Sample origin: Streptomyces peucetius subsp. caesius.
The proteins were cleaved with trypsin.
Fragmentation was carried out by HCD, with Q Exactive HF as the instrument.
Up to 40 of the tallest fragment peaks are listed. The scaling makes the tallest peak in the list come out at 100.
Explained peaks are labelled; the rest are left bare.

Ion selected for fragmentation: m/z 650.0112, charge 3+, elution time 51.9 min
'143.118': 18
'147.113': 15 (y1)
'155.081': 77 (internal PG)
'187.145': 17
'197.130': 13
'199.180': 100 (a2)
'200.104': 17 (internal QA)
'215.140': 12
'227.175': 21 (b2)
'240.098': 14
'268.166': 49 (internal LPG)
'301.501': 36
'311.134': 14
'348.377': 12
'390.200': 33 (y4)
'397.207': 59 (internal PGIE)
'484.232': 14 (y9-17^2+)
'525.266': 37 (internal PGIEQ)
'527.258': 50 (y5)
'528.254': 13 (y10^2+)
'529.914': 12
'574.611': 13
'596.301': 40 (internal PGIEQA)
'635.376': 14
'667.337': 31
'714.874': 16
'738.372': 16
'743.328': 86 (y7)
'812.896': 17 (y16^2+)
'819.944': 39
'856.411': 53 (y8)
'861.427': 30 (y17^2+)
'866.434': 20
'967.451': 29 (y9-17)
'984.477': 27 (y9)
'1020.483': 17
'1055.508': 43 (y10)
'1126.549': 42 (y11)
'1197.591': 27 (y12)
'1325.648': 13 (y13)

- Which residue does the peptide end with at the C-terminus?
  K, lysine.

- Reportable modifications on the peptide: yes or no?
  No, there is none to report.

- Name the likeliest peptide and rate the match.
  LLPGIEQAAAQLSEHGGEK [0.99]

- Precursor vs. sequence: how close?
  The expected m/z is 650.0093, making the error +2.9 ppm.